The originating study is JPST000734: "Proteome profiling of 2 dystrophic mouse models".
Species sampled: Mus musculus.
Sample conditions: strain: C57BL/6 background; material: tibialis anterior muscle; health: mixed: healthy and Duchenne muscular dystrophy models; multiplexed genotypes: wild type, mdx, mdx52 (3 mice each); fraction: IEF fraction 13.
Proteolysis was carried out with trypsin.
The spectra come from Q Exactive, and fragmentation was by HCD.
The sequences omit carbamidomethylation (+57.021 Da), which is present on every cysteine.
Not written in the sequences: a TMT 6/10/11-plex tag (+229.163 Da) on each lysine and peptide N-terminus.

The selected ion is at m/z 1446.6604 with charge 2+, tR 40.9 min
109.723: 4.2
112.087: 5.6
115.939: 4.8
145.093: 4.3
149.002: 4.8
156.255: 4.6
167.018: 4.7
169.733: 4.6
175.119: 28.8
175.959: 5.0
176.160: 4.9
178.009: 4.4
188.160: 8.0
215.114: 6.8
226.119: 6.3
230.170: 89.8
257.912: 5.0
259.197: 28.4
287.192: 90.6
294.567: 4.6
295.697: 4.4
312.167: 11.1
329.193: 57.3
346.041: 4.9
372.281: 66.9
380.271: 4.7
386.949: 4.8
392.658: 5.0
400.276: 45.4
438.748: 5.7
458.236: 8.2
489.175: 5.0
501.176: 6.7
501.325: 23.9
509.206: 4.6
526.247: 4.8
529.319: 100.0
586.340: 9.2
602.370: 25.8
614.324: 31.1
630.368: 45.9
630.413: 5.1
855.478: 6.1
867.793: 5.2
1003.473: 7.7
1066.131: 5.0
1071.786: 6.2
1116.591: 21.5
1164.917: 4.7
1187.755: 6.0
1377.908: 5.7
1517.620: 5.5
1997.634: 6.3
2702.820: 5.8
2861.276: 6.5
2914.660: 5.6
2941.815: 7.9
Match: GIETPQCDQSTGQCVCVEGVEGPR, probability 90%
Modified residues: only the fixed ones; Molecular formula: C113[13C]4H191N34[15N]O44S3; Mass error: +0.4 ppm; Source protein: Laminin subunit beta-1 (Lamb1, P02469); Taxon: Mus musculus; Residues whose order the peaks leave open: P5-Q6, C7-E18, G19-V20, G22-P23
What each peak is:
109.723: 4.2 none
112.087: 5.6 imm. R-NH3
115.939: 4.8 none
145.093: 4.3 none
149.002: 4.8 none
156.255: 4.6 none
167.018: 4.7 none
169.733: 4.6 none
175.119: 28.8 y1
175.959: 5.0 none
176.160: 4.9 none
178.009: 4.4 none
188.160: 8.0 none
215.114: 6.8 none
226.119: 6.3 internal PQ
230.170: 89.8 cleaved tag
257.912: 5.0 none
259.197: 28.4 a1
287.192: 90.6 b1
294.567: 4.6 none
295.697: 4.4 none
312.167: 11.1 y3-NH3
329.193: 57.3 y3
346.041: 4.9 none
372.281: 66.9 a2
380.271: 4.7 none
386.949: 4.8 none
392.658: 5.0 none
400.276: 45.4 b2
438.748: 5.7 none
458.236: 8.2 y4
489.175: 5.0 none
501.176: 6.7 internal PQCD
501.325: 23.9 a3
509.206: 4.6 none
526.247: 4.8 none
529.319: 100.0 b3
586.340: 9.2 none
602.370: 25.8 a4
614.324: 31.1 y6
630.368: 45.9 b4
630.413: 5.1 none
855.478: 6.1 b6
867.793: 5.2 none
1003.473: 7.7 none
1066.131: 5.0 none
1071.786: 6.2 none
1116.591: 21.5 none
1164.917: 4.7 none
1187.755: 6.0 none
1377.908: 5.7 none
1517.620: 5.5 none
1997.634: 6.3 none
2702.820: 5.8 none
2861.276: 6.5 none
2914.660: 5.6 none
2941.815: 7.9 none